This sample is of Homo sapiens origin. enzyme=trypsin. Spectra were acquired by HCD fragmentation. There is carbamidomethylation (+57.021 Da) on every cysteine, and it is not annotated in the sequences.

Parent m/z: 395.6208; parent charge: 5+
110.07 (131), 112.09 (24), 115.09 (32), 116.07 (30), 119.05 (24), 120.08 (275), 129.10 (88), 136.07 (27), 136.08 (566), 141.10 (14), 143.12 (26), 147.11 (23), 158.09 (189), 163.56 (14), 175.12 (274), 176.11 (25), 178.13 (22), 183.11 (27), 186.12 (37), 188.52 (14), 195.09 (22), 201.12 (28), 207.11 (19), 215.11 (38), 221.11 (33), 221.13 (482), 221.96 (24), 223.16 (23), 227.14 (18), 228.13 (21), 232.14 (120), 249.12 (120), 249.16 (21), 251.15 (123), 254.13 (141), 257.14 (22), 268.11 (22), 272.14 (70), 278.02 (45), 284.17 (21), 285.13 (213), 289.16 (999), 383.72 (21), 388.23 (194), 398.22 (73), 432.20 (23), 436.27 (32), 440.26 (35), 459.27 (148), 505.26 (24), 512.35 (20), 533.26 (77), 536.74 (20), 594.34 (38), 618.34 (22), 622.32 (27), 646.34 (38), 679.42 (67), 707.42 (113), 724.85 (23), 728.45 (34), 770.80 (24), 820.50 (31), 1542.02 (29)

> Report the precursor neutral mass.
It comes to 1973.068 Da, via (m/z − 1.00728) × 5.

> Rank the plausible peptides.
TFFHLSALKGHLYAVGGR (prob. 0.99)

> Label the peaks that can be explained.
110.07  imm H
112.09  imm R-NH3
120.08  imm F
136.08  imm Y
158.09  y1-NH3
175.12  y1
183.11  int(LS-H2O)
186.12  int(KG)
195.09  int(GH)
201.12  int(LS)
215.11  y2-NH3
221.13  a2
223.16  int(HL-CO)
228.13  int(AVG)
232.14  y2
249.12  b2
251.15  int(HL)
257.14  int(FH-CO)
272.14  y3-NH3
285.13  int(FH)
289.16  y3
388.23  y4
398.22  int(FHL)
432.20  int(FFH)
436.27  int(LKGH)
459.27  y5
505.26  a4
533.26  b4
618.34  a5
646.34  b5

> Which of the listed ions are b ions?
b2, b4 and b5.

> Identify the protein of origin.
Kelch-like protein 9 (KLHL9, Q9P2J3), residues 390 to 407.